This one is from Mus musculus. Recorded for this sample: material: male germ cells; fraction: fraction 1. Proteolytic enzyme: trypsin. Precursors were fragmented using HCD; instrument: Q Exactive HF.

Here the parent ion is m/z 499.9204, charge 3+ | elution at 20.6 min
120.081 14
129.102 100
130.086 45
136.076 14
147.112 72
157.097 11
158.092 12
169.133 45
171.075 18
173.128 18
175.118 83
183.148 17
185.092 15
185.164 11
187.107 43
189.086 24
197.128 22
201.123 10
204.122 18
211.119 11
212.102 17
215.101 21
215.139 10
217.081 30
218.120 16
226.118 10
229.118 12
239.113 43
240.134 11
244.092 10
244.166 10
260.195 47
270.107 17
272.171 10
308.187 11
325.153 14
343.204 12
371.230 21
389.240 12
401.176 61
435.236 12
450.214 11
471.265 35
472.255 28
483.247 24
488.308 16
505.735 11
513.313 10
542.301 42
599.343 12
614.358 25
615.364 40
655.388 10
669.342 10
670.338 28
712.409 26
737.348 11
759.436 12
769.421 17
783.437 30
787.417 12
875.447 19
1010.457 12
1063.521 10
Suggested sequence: PVTHSTGSDQVELK
Match confidence: 99%
Next best: -
Modifications: none; Calculated monoisotopic mass: 1496.7471 Da; Mass error: -5.1 ppm; Share of listed intensity explained: 32%; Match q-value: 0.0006; Taxon: Mus musculus; Precursor neutral mass: 1496.739 Da
Fragment annotation: y1-H2O at 129.102; y1-NH3 at 130.086; y1 at 147.112; a2 at 169.133; b2 at 197.128; b4 2+ at 218.120; y2 at 260.195; y3-H2O at 371.230; y3 at 389.240; b4 at 435.236; y4 at 488.308; b10 2+ at 505.735; y5-NH3 at 599.343; y8 at 875.447; b10 at 1010.457; y10 at 1063.521